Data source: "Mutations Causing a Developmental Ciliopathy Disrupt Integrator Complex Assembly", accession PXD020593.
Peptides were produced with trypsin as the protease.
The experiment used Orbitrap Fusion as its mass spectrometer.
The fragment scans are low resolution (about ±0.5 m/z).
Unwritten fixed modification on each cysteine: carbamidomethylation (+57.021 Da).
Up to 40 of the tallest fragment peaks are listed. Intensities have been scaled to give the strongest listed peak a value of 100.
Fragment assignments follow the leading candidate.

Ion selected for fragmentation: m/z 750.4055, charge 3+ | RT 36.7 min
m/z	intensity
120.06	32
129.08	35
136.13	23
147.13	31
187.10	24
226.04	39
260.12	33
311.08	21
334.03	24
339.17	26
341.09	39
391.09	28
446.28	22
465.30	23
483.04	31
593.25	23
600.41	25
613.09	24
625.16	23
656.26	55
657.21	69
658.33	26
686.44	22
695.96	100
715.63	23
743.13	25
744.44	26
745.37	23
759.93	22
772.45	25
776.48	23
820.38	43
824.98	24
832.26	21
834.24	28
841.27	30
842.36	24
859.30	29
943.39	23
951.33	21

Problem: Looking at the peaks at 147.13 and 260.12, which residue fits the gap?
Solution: Gap 112.99: leucine or isoleucine (L/I), residue mass 113.08.

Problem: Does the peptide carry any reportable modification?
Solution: No, none.

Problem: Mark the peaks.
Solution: 147.13 [y1] | 260.12 [y2] | 446.28 [y4] | 593.25 [y5] | 820.38 [y7] | 951.33 [y8] | 695.96 [y12 2+] | 859.30 [b7] | 600.41 [b10 2+] | 715.63 [b12 2+] | 772.45 [b13 2+] | 341.09 [y3-H2O] | 129.08 [b2 2+ or y1-H2O] | 744.44 [precursor-H2O 3+] | 120.06 [imm F]

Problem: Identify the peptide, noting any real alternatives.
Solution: QKFENLVPQDVMNLFSVLK
Confidence: firm, 99%

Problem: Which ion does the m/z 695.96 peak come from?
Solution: The annotation at m/z 695.96 is y12 2+, which stands for the last 12 residues (PQDVMNLFSVLK), charge 2+.

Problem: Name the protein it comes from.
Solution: LD30416p (l(2)05287, Q95RG7, Drosophila melanogaster), residues 707 to 725.